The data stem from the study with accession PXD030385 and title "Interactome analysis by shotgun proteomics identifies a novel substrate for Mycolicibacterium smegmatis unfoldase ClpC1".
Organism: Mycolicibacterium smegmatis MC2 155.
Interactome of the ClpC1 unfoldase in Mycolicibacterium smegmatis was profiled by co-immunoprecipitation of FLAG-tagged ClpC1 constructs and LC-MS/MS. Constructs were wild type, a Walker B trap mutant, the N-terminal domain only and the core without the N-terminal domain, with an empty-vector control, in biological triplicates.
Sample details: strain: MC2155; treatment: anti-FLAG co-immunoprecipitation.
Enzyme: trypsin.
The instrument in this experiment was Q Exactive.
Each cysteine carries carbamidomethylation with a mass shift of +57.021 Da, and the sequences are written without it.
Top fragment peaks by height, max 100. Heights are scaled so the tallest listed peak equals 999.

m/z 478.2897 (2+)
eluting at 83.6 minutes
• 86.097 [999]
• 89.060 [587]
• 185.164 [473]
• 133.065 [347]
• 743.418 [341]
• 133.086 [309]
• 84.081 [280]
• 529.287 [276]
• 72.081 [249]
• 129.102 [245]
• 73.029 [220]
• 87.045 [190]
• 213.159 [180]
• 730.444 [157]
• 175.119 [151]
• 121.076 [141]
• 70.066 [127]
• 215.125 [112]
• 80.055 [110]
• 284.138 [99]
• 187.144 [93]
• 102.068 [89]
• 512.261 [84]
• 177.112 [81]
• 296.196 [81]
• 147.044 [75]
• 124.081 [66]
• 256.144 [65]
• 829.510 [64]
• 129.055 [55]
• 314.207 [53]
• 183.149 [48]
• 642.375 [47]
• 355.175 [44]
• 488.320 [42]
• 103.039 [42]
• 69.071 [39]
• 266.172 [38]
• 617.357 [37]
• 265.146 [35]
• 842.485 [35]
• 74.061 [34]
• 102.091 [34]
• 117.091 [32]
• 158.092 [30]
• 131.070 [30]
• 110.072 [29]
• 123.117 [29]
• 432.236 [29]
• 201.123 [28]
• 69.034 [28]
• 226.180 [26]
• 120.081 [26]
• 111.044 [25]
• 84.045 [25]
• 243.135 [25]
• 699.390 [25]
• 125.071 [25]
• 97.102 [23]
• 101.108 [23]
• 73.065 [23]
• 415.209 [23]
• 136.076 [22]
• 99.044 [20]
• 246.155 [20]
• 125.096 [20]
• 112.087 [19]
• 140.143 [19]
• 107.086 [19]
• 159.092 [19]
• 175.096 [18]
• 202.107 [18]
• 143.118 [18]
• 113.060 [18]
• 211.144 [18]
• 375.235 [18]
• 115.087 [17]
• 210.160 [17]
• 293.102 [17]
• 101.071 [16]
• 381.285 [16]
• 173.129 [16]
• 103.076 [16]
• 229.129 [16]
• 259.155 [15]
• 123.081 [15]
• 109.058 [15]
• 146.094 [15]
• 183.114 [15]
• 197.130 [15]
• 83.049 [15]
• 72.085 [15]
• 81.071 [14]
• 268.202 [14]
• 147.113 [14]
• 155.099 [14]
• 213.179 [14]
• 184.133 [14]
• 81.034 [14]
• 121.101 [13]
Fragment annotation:
175.119: y1 +R
246.155: y2 +A
432.236: y3 +W
529.287: y4 +P
265.146: y4^2
642.375: y5 +L
743.418: y6 +T
842.485: y7 +V
213.159: b2 +IV
314.207: b3 +T
158.092: y1-NH3
229.129: y2-NH3
415.209: y3-NH3
512.261: y4-NH3
296.196: b3-H2O
185.164: a2
173.129: int VT-CO
183.114: int VT-H2O
183.149: int LP-CO
201.123: int VT
211.144: int LP
256.144: int PW-CO
284.138: int PW
355.175: int PWA
70.066: imm. P
72.081: imm. V
74.061: imm. T
86.097: imm. L/I
112.087: imm. R-NH3
159.092: imm. W
Assignment: IVTLPWAR [0.99]
Molecular formula: C46H74N12O10; Mass error: -0.3 ppm; Bond coverage: 7 of 7; Order not shown by the fragments: none